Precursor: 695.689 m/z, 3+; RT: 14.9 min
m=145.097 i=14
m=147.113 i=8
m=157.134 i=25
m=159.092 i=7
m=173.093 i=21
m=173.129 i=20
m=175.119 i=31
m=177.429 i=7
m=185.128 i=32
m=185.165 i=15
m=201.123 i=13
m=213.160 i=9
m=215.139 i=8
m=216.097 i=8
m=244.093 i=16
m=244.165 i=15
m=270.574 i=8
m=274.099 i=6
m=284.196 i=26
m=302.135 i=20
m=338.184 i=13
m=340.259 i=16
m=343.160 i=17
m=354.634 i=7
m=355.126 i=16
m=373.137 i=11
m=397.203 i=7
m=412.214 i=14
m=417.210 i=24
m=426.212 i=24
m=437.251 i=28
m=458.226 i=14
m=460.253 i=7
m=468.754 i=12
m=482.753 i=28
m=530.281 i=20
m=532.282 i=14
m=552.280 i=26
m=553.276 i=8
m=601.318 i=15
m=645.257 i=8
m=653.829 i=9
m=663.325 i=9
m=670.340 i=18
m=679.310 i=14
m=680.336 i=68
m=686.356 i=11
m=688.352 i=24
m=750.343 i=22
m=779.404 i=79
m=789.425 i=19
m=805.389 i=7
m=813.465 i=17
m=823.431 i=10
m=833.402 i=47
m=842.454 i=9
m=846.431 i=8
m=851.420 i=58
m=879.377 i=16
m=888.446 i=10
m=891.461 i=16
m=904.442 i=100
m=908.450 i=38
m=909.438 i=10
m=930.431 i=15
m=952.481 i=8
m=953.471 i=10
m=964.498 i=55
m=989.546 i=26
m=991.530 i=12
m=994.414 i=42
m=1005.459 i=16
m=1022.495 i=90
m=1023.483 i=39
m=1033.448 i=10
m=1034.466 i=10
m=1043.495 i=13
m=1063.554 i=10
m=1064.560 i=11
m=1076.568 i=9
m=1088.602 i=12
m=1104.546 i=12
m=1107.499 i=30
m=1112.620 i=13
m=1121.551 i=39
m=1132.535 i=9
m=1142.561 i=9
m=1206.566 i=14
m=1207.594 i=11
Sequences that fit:
#1 GVHHVASYIVNEVQDVYR | firm, 99%
Modified residues: none
Formula: C93H141N27O28
Calculated mass: 2084.0439 Da
Intensity explained: 48%
Cleavages seen: 13 of 17
Neutral mass: 2084.045 Da
Residues the ladder does not order: G1-V5
Matched peaks: 175.119: y1; 338.184: y2; 437.251: y3; 552.280: y4; 680.336: y5; 779.404: y6; 908.450: y7; 1022.495: y8; 1121.551: y9; 530.281: b5; 601.318: b6; 688.352: b7; 851.420: b8; 426.212: b8++; 964.498: b9; 482.753: b9++; 1063.554: b10; 532.282: b10++; 653.829: b12++; 1005.459: y8-NH3; 1104.546: y9-NH3; 670.340: b7-H2O; 833.402: b8-H2O; 417.210: b8-H2O++; 185.165: int. IV-CO; 213.160: int. IV; 216.097: int. NE-CO; 244.093: int. NE; 343.160: int. VNE; 1064.560: b10 isotope

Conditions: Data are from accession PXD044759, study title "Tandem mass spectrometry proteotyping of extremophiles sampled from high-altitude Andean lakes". Environmental isolates cultivated from high-altitude Andean lakes were identified by tandem mass spectrometry proteotyping and compared with 16S rRNA gene sequencing. This dataset holds the shotgun proteome of isolate SS13, a potential new genus related to Chromatiaceae/Alteromonadaceae, searched against a Rheinheimera pan-proteome and its own genome-derived database. Sample details: organism: unclassified Chromatiaceae bacterium; strain: isolate SS13; material: cells. Digestion: trypsin. Mass spectrometer used: Q Exactive HF.